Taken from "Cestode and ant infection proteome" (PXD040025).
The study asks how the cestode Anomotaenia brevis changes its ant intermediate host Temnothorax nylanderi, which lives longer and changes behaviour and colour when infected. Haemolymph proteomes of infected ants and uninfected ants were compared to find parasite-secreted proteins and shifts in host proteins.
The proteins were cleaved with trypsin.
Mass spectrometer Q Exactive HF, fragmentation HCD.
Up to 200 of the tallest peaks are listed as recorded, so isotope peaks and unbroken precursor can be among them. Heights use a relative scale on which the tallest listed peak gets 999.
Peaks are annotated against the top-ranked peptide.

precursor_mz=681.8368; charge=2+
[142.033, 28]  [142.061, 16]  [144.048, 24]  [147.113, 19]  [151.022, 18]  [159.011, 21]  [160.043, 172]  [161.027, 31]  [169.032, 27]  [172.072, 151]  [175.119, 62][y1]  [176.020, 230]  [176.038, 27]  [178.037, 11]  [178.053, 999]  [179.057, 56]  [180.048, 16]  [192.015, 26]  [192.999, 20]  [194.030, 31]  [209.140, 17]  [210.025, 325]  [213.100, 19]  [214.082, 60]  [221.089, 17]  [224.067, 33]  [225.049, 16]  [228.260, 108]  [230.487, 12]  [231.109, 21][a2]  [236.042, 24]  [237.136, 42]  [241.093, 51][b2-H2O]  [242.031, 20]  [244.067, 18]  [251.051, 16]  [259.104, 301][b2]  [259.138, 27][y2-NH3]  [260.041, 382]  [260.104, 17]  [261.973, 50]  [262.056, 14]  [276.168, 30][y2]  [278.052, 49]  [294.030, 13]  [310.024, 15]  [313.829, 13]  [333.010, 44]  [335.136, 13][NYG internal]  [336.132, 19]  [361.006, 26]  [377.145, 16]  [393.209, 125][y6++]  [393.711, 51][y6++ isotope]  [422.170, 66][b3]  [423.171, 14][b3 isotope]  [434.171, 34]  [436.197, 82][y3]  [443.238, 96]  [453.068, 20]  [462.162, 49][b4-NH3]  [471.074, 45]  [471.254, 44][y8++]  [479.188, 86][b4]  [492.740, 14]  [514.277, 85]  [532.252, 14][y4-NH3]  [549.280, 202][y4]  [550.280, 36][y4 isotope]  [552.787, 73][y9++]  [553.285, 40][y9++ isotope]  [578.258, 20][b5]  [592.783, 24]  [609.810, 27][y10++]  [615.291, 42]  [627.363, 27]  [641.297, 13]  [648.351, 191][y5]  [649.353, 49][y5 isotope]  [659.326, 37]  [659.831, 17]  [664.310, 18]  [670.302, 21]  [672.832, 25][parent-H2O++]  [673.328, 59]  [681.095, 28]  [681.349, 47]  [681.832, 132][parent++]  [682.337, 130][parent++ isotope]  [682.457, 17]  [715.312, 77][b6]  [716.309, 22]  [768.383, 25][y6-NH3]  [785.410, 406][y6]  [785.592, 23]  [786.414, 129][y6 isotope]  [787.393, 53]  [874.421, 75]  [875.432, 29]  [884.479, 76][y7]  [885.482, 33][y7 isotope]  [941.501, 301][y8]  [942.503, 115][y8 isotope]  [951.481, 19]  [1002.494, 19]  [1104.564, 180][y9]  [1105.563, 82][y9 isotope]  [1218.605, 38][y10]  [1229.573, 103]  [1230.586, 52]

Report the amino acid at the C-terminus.
The residue is arginine (R).

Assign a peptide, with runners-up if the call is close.
[Carbamidomethyl]-SNYGVHVLC[Carbamidomethyl]TR - 0.90

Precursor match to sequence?
With a calculated m/z of 681.8328, the error comes to +5.9 ppm.

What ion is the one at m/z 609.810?
m/z 609.810 is y10++: the last 10 residues (NYGVHVLCTR), charge 2+.